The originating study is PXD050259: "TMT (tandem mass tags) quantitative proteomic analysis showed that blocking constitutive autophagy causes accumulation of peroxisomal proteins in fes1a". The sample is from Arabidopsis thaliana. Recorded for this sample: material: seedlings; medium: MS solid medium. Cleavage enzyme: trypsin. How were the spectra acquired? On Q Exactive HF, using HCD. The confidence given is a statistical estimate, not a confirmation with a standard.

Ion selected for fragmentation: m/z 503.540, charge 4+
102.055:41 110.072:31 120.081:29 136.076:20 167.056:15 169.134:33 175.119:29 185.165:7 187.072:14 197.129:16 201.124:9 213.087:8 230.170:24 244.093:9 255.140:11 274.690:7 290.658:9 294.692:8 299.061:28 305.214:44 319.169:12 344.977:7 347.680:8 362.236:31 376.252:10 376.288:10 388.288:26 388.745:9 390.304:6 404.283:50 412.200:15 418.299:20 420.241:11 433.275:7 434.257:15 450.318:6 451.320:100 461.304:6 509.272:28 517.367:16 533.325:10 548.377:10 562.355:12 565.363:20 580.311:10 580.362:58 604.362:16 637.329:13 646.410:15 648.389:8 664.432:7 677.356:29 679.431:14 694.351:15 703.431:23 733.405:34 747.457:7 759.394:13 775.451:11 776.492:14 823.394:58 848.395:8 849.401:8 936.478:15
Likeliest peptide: (tmtpro)-GM(ox)AGGEIVVTPVEK(tmtpro)
ID confidence: very high
PTMs: a TMTpro tag on the N-terminus, oxidation on M2 and a TMTpro tag on K14 | Monoisotopic mass: 2010.1317 Da | Intensity explained: 39% | Bonds covered: 11 of 13 | Observed mass: 2010.131 Da | Order not fixed by the main ion series: V8-T10
Fragment assignments: y1 = 451.32 | b6 = 823.39 | y2 = 580.36 | cleaved tag = 305.21 | immonium E = 102.06 | b1 = 362.24 | b2 = 509.27 | b7 = 936.48 | b5 = 694.35 | y3 = 679.43 | b4 = 637.33 | b6-CH4SO = 759.39 | y2-H2O = 562.36 | b3 = 580.31 | y4++ = 388.75 | int(GGE) = 244.09